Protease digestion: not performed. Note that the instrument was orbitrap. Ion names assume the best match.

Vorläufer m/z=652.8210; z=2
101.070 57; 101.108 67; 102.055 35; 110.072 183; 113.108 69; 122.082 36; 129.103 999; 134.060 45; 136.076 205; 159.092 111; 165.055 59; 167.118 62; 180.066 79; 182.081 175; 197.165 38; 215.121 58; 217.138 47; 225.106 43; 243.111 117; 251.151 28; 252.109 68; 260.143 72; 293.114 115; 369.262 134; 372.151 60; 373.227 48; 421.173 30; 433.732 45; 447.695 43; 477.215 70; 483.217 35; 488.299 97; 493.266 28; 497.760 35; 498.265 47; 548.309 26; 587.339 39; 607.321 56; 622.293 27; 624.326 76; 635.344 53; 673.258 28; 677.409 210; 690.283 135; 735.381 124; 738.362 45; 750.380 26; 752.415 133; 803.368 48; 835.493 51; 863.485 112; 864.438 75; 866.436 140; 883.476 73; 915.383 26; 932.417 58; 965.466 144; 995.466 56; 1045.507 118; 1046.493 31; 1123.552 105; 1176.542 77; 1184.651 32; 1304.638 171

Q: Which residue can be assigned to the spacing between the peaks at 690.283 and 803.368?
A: It works out to 113.085, which fits leucine or isoleucine (L/I) (residue mass 113.084).

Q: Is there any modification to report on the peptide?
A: No, nothing to report.

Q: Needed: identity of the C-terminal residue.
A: Tyrosine, Y.

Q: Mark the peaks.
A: 136.076 -> immonium Y; 110.072 -> immonium H; 182.081 -> y1; 1304.638 -> precursor; 690.283 -> y5; 752.415 -> b6; 735.381 -> b6-NH3; 1045.507 -> y8; 293.114 -> y2-H2O; 1123.552 -> b9; 1176.542 -> y9; 260.143 -> b2; 101.108 -> a1; 372.151 -> int(NQE); 932.417 -> y7; 101.070 -> immonium Q; 373.227 -> b3; 803.368 -> y6; 433.732 -> b7^2+; 102.055 -> immonium E; 497.760 -> b8^2+; 421.173 -> y3-H2O; 673.258 -> y5-NH3; 915.383 -> y7-NH3

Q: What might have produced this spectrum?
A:
  KMIELHNQEY - confident, 99%

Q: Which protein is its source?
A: Procathepsin L (CTSL, P07711), residues 57 to 66.